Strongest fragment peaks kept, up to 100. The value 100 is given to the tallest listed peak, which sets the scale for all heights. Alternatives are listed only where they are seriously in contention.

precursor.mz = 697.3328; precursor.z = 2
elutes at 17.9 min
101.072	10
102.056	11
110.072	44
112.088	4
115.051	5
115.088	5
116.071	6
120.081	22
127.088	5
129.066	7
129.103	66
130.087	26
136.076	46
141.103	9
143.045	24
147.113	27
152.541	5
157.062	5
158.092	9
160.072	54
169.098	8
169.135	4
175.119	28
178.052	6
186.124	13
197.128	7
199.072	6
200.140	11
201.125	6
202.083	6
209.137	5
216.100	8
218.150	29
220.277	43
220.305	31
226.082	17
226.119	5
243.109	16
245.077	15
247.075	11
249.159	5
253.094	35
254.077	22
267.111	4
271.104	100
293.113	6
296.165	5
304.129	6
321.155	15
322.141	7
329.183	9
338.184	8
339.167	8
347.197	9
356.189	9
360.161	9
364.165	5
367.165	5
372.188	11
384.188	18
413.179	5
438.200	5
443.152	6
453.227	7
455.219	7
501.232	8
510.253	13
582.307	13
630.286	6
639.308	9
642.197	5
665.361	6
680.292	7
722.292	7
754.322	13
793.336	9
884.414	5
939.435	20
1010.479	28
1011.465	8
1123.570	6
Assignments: 101.072 (imm. Q), 102.056 (imm. E), 115.051 (a1), 129.066 (int. AG), 129.103 (y1-H2O), 130.087 (y1-NH3), 136.076 (imm. Y), 143.045 (b1), 147.113 (y1), 186.124 (int. GK), 200.140 (y2-H2O), 201.125 (y2-NH3), 218.150 (y2), 243.109 (a2), 245.077 (int. DE), 253.094 (b2-H2O), 254.077 (b2-NH3), 271.104 (b2), 293.113 (int. EY), 329.183 (y3-H2O), 347.197 (y3), 356.189 (a3), 367.165 (b3-NH3), 372.188 (int. AGKD), 384.188 (b3), 438.200 (b4-NH3), 455.219 (b4), 510.253 (y4), 639.308 (y5), 754.322 (y6), 884.414 (b8), 939.435 (y8), 1010.479 (y9), 1123.570 (y10)
Peptide: [Formyl]-NQLAGKDEYEAK
P(correct): 80%
Observed mass: 1392.651 Da

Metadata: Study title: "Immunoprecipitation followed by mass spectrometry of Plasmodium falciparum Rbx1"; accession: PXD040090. The biological source of the sample is Plasmodium falciparum 3D7. Digested with trypsin. The measurements used Q Exactive HF as the mass spectrometer and HCD for fragmentation.